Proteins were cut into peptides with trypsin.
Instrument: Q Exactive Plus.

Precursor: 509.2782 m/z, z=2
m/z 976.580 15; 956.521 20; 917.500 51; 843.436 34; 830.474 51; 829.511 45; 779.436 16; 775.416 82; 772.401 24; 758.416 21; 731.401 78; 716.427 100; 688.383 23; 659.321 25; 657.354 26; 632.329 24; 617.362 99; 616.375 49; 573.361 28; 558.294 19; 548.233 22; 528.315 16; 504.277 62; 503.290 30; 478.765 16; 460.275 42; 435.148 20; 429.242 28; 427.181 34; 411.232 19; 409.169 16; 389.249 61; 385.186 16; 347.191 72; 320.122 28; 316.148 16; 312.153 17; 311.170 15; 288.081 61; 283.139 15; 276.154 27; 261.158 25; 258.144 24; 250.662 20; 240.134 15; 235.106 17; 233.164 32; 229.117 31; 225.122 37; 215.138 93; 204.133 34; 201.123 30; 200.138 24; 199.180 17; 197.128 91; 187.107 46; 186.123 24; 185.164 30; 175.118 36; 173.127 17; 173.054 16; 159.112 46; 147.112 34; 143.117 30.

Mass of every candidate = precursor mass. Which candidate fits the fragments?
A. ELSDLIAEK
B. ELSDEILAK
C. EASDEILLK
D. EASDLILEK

A
How many b and y ions does each candidate match? 7 for A, 4 for B, 1 for C and 2 for D.

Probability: 99%
Assignments:
ion	m/z
y1	147.112
a2	215.138
b2-H2O	225.122
y2-H2O	258.144
y2	276.154
b3-H2O	312.153
LSD internal	316.148
y3	347.191
b4-H2O	427.181
y4	460.275
y5	573.361
y6	688.383
y7	775.416